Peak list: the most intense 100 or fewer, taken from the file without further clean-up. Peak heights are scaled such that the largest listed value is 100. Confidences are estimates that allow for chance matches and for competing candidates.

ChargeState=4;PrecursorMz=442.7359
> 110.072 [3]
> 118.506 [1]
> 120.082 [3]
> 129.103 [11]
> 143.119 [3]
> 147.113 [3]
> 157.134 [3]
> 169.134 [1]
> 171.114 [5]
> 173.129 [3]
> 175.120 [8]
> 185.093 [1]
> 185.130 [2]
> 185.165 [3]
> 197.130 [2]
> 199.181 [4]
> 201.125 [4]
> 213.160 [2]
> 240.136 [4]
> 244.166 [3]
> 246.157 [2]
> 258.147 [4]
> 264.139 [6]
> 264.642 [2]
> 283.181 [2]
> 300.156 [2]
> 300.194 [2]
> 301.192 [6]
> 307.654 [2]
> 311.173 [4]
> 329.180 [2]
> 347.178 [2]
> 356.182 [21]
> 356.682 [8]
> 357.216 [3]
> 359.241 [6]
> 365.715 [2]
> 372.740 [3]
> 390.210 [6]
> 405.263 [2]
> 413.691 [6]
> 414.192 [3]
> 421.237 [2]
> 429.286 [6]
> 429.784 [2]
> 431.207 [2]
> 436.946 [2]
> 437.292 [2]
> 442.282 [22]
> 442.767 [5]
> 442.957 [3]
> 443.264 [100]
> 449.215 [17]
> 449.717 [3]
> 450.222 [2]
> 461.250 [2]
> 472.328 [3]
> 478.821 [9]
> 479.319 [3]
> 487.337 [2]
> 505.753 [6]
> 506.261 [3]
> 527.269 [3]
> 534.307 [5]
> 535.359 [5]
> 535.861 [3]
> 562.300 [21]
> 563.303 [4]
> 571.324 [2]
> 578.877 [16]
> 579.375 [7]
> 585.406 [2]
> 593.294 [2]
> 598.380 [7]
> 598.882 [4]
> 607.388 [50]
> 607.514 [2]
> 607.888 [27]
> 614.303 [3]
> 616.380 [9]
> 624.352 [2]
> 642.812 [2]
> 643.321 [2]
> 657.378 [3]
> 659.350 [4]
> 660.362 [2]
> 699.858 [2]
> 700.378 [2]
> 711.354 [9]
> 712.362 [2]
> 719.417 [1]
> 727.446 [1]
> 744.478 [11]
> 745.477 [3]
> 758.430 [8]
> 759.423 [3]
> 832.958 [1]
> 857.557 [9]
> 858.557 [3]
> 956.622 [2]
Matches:
#1 (-18.01)-ELSHLPVIADPSHGTGR, probability 75%
Neutral mass: 1766.914 Da
Matched peaks:
175.120,y1+
390.210,y4+
527.269,y5+
264.139,y5++
614.303,y6+
307.654,y6++
711.354,y7+
356.182,y7++
413.691,y8++
505.753,y10++
660.362,y13++
449.215,b4+
562.300,b5+
659.350,b6+
758.430,b7+
347.178,y7-H2O++
431.207,b4-H2O+
197.130,a2+
534.307,a5+
300.156,int IAD
110.072,immonium H
264.642,y5++ isotope
356.682,y7++ isotope
414.192,y8++ isotope
450.222,b4+ isotope
563.303,b5+ isotope
712.362,y7+ isotope

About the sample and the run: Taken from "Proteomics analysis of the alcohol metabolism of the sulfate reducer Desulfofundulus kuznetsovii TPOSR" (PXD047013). The sample was obtained from Desulfofundulus sp. TPOSR. Sample conditions: strain: TPOSR (DSM 110707); genome: GCF_011393055.1; material: cells; treatment: lactate (20 mM) as electron donor; time: mid-exponential phase. The proteins were cleaved with trypsin. MS2 spectra: HCD, acquired on Orbitrap Exploris 480.